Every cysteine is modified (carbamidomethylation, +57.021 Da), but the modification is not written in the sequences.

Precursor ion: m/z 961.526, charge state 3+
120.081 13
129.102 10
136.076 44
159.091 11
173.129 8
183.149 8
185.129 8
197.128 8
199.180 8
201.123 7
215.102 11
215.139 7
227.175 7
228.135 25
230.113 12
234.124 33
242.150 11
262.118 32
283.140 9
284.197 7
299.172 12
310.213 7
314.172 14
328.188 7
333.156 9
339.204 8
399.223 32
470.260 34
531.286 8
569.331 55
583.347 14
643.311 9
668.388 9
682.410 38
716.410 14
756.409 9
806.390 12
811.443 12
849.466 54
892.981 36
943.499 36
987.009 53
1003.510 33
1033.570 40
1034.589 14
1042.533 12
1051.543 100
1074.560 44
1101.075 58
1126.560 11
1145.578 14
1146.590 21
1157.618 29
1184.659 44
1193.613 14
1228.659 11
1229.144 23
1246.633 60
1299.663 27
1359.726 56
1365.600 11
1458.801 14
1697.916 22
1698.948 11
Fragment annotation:
* 531.29 = y5
* 716.41 = y7 +GK
* 1003.51 = y10 +GTE
* 1074.56 = y11 +A
* 1145.58 = y12 +A
* 1246.63 = y13 +T
* 1359.73 = y14 +I
* 1458.80 = y15 +V
* 1697.92 = y18 +PAA
* 849.47 = y18²⁺
* 892.98 = y19²⁺ +S
* 943.50 = y20²⁺ +T
* 987.01 = y21²⁺ +S
* 1051.54 = y22²⁺ +E
* 1101.08 = y23²⁺ +V
* 1157.62 = y24²⁺ +L
* 1228.66 = y26²⁺ +AA
* 215.10 = b2 +VD
* 314.17 = b3 +V
* 569.33 = b6 +LAA
* 682.41 = b7 +L
* 756.41 = y16-H2O²⁺
* 1042.53 = y22-H2O²⁺
* 185.13 = int LA
* 197.13 = int IT-H2O
* 215.14 = int IT
* 228.14 = int VAG
* 230.11 = int AGT
* 242.15 = int AAV
* 284.20 = int VLA
* 328.19 = int DVL
* 339.20 = int PAAV
* 399.22 = int DVLA
Top hit: VDVLAALVESTSPAAVITAAGTEGKEVAGR
Confidence: probable
Not ruled out: -
Modified residues: none
Molecular formula: C124H212N34O44
Calculated mass: 2881.5397 Da
Explained intensity: 63%
Bonds covered: 18 of 29
Measured neutral mass: 2881.556 Da
Order not shown by the fragments: V1-D2, P13-A15, G21-E23, G24-K25, E26-R30

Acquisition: Digestion protease: trypsin. Acquisition details: instrument Q Exactive, fragmentation HCD.